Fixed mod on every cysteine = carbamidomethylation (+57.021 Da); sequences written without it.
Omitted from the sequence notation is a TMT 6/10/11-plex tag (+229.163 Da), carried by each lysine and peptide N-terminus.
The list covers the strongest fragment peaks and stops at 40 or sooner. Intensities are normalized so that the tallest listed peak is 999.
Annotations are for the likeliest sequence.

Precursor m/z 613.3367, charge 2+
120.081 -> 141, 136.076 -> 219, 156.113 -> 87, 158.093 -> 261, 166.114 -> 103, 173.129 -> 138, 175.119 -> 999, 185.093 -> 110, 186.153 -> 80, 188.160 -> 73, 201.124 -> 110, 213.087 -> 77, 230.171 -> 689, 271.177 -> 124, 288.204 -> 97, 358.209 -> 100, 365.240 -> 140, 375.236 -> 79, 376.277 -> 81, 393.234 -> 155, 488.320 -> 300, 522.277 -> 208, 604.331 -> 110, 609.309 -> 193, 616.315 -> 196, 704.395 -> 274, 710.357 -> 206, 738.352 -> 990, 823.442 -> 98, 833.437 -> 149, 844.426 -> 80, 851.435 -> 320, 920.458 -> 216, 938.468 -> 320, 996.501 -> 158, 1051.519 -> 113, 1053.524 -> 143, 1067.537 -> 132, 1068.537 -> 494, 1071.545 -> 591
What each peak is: 136.076 = immonium Y; 158.093 = y1-NH3; 173.129 = internal LS-CO; 175.119 = y1; 201.124 = internal LS; 230.171 = whole tag; 271.177 = y2-NH3; 288.204 = y2; 358.209 = y3-NH3; 365.240 = a1; 375.236 = y3; 393.234 = b1; 488.320 = y4; 522.277 = b2; 604.331 = precursor-H2O^2+; 609.309 = b3; 704.395 = y6; 710.357 = a4; 738.352 = b4; 823.442 = a5; 833.437 = y7; 851.435 = b5; 920.458 = b6-H2O; 938.468 = b6
Match: YESELSLR, almost certain, 99%
Formula: C51[13C]4H89N12[15N]O18; Precursor error: +2.9 ppm; Bonds covered: 7 of 7; Measured neutral mass: 1224.659 Da; Residues whose order the peaks leave open: none

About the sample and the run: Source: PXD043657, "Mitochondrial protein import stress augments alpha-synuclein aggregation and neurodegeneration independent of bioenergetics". Species sampled: Mus musculus. Conditions of this sample: material: spinal cord, Triton X-100 insoluble fraction; extract: 0.5% Triton X-100 insoluble fraction. The proteins were cleaved with trypsin. Mass spectrometer: Orbitrap Fusion Lumos.